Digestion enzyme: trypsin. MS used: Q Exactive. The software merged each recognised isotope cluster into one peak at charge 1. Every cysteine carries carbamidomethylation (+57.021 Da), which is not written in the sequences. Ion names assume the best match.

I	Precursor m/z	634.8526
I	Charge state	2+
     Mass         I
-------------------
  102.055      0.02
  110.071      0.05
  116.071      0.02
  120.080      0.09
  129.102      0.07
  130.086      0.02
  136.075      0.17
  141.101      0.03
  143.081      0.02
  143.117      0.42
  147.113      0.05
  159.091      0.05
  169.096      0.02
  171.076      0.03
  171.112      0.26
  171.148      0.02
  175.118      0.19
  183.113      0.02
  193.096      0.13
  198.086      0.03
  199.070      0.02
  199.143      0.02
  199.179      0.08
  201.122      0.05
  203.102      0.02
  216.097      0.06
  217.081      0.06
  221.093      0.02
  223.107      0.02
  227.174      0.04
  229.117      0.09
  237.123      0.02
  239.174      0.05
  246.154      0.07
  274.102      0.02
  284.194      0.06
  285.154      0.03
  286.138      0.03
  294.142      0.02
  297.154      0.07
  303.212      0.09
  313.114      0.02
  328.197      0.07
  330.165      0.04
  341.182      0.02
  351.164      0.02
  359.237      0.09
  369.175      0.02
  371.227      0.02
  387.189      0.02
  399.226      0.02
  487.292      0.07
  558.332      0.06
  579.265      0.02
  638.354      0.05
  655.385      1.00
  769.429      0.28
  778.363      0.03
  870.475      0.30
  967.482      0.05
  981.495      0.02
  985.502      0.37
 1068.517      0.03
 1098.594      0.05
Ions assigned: y6 at 655.39 | a2 at 143.12 | y9 at 985.50 | y8 at 870.48 | y7 at 769.43 | b2 at 171.11 | y1 at 175.12 | y3 at 359.24 | LD internal at 229.12 | LL-28 internal at 199.18 | y6(2+) at 328.20 | PAQ internal at 297.15 | y4 at 487.29 | y2 at 246.15 | TN internal at 216.10 | DT internal at 217.08 | b3 at 284.19 | y5 at 558.33 | y10 at 1098.59 | y6-17 at 638.35 | LD-28 internal at 201.12 | y9-18 at 967.48 | LL internal at 227.17 | LDT internal at 330.17 | TN-18 internal at 198.09 | PA-28 internal at 141.10 | PA internal at 169.10 | a4 at 371.23 | b4 at 399.23 | DT-18 internal at 199.07
Match: GLLDTNPAQLAR, 99%
Monoisotopic mass: 1267.6884 Da
Error: +1.7 ppm
Explained intensity: 76%
Bonds covered: 10 of 11
Neutral mass: 1267.691 Da
Residues the ladder does not order: G1-L2